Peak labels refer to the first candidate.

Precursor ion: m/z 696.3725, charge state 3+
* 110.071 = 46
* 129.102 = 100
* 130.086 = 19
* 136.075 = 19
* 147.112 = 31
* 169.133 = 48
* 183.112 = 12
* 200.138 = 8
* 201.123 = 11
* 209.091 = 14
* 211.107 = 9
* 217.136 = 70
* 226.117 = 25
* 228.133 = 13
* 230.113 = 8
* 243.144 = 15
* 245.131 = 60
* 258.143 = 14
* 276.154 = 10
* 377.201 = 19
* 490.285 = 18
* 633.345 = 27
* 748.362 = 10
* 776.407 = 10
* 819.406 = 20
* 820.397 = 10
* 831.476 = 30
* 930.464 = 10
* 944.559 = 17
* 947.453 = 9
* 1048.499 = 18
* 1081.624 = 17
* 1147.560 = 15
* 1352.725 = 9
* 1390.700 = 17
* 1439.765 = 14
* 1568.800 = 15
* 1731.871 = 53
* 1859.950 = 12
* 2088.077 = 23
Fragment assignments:
m/z 147.112: y1
m/z 276.154: y2
m/z 377.201: y3
m/z 490.285: y4
m/z 831.476: y7
m/z 944.559: y8
m/z 1081.624: y9
m/z 1352.725: y12
m/z 1439.765: y13
m/z 1568.800: y14
m/z 1731.871: y15
m/z 1859.950: y16
m/z 228.133: b2
m/z 129.102: y1-H2O
m/z 130.086: y1-NH3
m/z 258.143: y2-H2O
m/z 211.107: b2-NH3
m/z 200.138: a2
m/z 243.144: internal-NK
m/z 110.071: immonium H
m/z 136.075: immonium Y
Match: INKYESSPSHIE[+14.0157]VVLTEK
Posterior probability: 0.85
Modifications: methylation on E12; Molecular formula: C93H151N23O31; Mass error: +0.5 ppm; Bond coverage: 12 of 17; From protein: YL17 (DASC09_023310, A0AAV5QJZ2); Precursor neutral mass: 2086.096 Da

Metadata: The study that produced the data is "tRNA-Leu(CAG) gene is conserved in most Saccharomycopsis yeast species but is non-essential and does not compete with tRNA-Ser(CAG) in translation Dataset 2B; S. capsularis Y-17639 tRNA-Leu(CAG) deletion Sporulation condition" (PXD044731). The sample analysed here came from Saccharomycopsis capsularis. Sample conditions: strain: NRRL Y-17639; genotype: tRNA-Leu(CAG) deletion; material: cells; treatment: sporulation condition; medium: YM agar; time: 24 days at 25 °C. Cleavage enzyme: trypsin. Acquisition instrument: Q Exactive. Fragments with a clear isotope pattern were recalculated as singly charged ions.